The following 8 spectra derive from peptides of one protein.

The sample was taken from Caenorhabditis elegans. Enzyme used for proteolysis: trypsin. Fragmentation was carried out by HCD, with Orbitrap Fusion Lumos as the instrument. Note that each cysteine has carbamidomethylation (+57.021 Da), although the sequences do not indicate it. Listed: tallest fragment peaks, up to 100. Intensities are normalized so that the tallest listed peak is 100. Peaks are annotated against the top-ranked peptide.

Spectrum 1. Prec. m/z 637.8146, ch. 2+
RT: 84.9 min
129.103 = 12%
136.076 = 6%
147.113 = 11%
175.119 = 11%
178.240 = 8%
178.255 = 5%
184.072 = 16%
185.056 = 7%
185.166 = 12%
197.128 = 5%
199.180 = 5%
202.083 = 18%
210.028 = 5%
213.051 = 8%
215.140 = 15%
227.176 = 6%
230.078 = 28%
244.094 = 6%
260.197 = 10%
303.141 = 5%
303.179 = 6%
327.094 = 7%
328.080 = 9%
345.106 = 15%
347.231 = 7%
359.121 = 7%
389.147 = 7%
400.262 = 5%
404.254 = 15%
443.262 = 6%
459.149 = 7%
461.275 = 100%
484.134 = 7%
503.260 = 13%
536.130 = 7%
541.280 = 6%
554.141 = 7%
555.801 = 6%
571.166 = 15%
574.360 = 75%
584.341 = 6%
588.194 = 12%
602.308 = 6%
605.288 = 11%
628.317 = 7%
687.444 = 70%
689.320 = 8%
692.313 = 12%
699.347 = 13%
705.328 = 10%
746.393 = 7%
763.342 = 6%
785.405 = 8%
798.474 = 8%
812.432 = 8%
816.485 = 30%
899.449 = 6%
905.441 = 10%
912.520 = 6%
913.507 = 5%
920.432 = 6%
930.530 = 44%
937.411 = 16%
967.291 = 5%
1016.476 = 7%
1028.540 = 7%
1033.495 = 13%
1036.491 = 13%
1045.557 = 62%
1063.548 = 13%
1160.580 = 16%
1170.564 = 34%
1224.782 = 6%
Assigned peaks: 147.113 = y1+ +K | 260.197 = y2+ +L | 347.231 = y3+ +S | 404.254 = y4+ +G | 461.275 = y5+ +G | 574.360 = y6+ +L | 687.444 = y7+ +L | 816.485 = y8+ +E | 930.530 = y9+ +N | 1045.557 = y10+ +D | 1160.580 = y11+ +D | 230.078 = b2+ +ND | 345.106 = b3+ +D | 459.149 = b4+ +N | 588.194 = b5+ +E | 129.103 = y1-H2O+ | 443.262 = y5-H2O+ | 798.474 = y8-H2O+ | 912.520 = y9-H2O+ | 913.507 = y9-NH3+ | 1028.540 = y10-NH3+ | 213.051 = b2-NH3+ | 327.094 = b3-H2O+ | 328.080 = b3-NH3+ | 571.166 = b5-NH3+ | 202.083 = a2+ | 199.180 = int. LL-CO | 227.176 = int. LL | 244.094 = int. NE | 359.121 = int. DNE
Match: NDDNELLGGSLK (prob. 0.99)

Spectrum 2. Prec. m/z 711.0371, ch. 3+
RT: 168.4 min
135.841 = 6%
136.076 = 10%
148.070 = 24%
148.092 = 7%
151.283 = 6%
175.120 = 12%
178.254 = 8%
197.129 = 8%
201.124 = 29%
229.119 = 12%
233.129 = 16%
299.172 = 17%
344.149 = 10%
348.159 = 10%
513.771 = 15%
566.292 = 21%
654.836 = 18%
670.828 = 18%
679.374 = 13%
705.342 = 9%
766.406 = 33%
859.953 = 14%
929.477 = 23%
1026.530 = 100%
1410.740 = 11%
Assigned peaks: 175.120 = y1+ +R | 566.292 = y4+ +YEV | 679.374 = y5+ +L | 766.406 = y6+ +S | 929.477 = y7+ +Y | 1026.530 = y8+ +P | 513.771 = y8++ | 1410.740 = y12+ | 229.119 = b2+ +DL | 344.149 = b3+ +D | 201.124 = a2+ | 348.159 = int. PYS | 136.076 = Y immonium
Match: DLDYTITGLLPYSLYEVR (prob. 0.99)

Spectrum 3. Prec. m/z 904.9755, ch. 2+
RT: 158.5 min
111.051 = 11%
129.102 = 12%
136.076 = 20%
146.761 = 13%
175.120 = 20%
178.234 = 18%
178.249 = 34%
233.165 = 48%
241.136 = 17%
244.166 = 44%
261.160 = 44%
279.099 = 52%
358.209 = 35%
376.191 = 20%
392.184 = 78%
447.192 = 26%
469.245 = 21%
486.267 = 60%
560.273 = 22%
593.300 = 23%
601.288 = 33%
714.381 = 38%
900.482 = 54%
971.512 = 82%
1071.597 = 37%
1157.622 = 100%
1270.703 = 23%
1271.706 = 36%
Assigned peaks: 244.166 = y2+ +PK | 358.209 = y3+ +N | 486.267 = y4+ +Q | 601.288 = y5+ +D | 714.381 = y6+ +L | 900.482 = y8+ +SV | 971.512 = y9+ +A | 1157.622 = y11+ +SV | 1270.703 = y12+ +I | 279.099 = b2+ +YD | 392.184 = b3+ +I | 129.102 = y1-H2O+ | 469.245 = y4-NH3+ | 233.165 = int. IF-CO | 261.160 = int. IF | 136.076 = Y immonium | 1271.706 = y12+ 13C
Match: YDIFISVASVLDQNPK (prob. 0.99)

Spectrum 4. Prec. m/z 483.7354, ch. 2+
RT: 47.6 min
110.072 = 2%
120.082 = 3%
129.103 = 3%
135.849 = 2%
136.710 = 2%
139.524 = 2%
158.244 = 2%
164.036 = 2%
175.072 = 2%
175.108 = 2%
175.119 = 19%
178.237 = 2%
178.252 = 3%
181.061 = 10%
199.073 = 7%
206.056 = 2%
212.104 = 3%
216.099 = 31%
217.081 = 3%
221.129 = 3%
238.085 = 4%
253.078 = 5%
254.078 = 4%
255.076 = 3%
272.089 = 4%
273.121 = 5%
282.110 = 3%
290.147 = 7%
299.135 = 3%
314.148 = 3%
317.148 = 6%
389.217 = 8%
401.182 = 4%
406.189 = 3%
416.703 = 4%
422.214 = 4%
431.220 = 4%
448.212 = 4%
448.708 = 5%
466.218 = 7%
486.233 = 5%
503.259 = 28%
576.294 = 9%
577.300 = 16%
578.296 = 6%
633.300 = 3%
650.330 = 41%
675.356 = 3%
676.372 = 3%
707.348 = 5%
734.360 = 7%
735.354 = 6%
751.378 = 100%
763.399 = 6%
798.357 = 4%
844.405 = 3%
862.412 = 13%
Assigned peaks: 175.119 = y1+ +R | 290.147 = y2+ +D | 389.217 = y3+ +V | 503.259 = y4+ +N | 650.330 = y5+ +F | 751.378 = y6+ +T | 216.099 = b2+ +SQ | 317.148 = b3+ +T | 273.121 = y2-NH3+ | 486.233 = y4-NH3+ | 633.300 = y5-NH3+ | 862.412 = y7-NH3+ | 431.220 = y7-H2O++ | 199.073 = b2-NH3+ | 299.135 = b3-H2O+ | 120.082 = F immonium
Match: SQTFNVDR (prob. 0.99)

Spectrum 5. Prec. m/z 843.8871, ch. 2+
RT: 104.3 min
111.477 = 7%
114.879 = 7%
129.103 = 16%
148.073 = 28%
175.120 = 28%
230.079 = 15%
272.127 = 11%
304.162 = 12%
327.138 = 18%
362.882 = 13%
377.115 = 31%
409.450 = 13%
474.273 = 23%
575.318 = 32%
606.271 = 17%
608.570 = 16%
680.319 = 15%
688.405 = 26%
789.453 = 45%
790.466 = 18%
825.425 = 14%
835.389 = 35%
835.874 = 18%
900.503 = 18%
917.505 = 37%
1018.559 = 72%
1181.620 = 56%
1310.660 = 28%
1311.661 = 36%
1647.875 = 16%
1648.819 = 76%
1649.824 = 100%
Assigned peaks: 175.120 = y1+ +R | 304.162 = y2+ +E | 474.273 = y4+ +GL | 575.318 = y5+ +T | 688.405 = y6+ +L | 789.453 = y7+ +T | 917.505 = y8+ +Q | 1018.559 = y9+ +T | 1181.620 = y10+ +Y | 1310.660 = y11+ +E | 230.079 = b2+ +DN | 377.115 = b3+ +M(ox) | 835.389 = prec-NH3++ | 1311.661 = y11+ 13C
Match: DNM(ox)EYTQTLTGLER (prob. 0.99)

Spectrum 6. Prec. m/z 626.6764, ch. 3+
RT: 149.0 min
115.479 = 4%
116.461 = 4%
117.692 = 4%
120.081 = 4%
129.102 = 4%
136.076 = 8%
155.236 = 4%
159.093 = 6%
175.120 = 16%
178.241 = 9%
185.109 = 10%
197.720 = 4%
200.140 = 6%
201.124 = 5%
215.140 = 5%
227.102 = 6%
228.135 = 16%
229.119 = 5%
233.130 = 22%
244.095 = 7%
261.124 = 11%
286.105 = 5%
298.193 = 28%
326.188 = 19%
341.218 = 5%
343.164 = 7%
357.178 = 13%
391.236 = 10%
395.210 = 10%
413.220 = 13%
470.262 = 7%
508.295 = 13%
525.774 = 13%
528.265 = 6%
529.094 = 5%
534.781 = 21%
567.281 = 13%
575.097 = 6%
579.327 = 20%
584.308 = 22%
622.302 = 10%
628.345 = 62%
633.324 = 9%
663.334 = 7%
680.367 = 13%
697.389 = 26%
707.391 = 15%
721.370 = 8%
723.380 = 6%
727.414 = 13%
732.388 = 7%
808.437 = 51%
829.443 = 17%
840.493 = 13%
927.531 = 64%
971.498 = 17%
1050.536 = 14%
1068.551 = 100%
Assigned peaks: 175.120 = y1+ +R | 579.327 = y4+ +YQI | 707.391 = y5+ +Q | 808.437 = y6+ +T | 971.498 = y7+ +Y | 1068.551 = y8+ +P | 534.781 = y8++ | 228.135 = b2+ +LN | 341.218 = b3+ +L | 584.308 = b5+ +DQ | 697.389 = b6+ +L | 1050.536 = y8-H2O+ | 525.774 = y8-H2O++ | 567.281 = b5-NH3+ | 680.367 = b6-NH3+ | 200.140 = a2+ | 201.124 = int. LD-CO | 229.119 = int. LD | 233.130 = int. PY-CO | 244.095 = int. DQ | 261.124 = int. PY | 343.164 = int. NLD | 357.178 = int. LDQ | 470.262 = int. LDQL | 136.076 = Y immonium
Match: LNLDQLIPYTQYQIR (prob. 0.99)

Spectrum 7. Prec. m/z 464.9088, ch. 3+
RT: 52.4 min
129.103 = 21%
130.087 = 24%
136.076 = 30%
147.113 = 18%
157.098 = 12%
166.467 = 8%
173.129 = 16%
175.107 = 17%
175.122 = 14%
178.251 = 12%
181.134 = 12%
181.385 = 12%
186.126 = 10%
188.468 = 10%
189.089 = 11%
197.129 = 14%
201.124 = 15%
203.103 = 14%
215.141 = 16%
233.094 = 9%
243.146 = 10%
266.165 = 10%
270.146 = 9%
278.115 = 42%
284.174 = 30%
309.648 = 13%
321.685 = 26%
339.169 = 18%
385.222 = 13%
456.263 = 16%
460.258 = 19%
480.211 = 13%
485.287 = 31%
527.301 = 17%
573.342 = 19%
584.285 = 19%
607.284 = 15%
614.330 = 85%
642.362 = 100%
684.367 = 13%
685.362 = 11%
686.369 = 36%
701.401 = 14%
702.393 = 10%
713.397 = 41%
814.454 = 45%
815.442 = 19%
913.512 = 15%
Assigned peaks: 147.113 = y1+ +K | 284.174 = y2+ +H | 385.222 = y3+ +T | 456.263 = y4+ +A | 527.301 = y5+ +A | 614.330 = y6+ +S | 713.397 = y7+ +V | 814.454 = y8+ +T | 913.512 = y9+ +V | 203.103 = b2+ +TT | 480.211 = b4+ +YN | 129.103 = y1-H2O+ | 130.087 = y1-NH3+ | 266.165 = y2-H2O+ | 175.107 = a2+ | 136.076 = Y immonium
Match: TTYNVTVSAATHK (prob. 0.99)

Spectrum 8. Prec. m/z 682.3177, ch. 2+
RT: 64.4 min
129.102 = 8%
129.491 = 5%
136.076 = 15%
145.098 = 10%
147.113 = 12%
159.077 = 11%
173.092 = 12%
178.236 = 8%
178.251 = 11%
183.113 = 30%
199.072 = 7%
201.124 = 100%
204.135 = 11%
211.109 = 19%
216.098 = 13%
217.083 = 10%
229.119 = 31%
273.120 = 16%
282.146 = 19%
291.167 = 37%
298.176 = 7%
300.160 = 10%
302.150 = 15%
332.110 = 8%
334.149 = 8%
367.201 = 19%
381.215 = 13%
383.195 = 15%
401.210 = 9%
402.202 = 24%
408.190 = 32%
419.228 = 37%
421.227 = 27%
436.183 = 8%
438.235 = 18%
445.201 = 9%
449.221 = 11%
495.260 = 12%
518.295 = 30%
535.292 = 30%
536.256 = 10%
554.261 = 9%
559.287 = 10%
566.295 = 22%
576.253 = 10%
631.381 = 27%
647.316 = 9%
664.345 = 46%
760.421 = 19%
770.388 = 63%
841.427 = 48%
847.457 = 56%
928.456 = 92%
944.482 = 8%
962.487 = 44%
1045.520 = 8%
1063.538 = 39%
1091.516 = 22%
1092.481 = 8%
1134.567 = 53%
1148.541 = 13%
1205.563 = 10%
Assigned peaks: 147.113 = y1+ +K | 367.201 = y3+ +GY | 495.260 = y4+ +Q | 566.295 = y5+ +A | 770.388 = y7+ +GF | 841.427 = y8+ +A | 928.456 = y9+ +S | 1091.516 = y10+ +Y | 1148.541 = y11+ +G | 1205.563 = y12+ +G | 159.077 = b2+ +TG | 216.098 = b3+ +G | 273.120 = b4+ +G | 436.183 = b5+ +Y | 129.102 = y1-H2O+ | 408.190 = a5+ | 136.076 = Y immonium
Match: TGGGYSAGFAQGYK (prob. 0.99)

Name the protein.
Fibronectin type-III domain-containing protein (let-805, Q9UB28).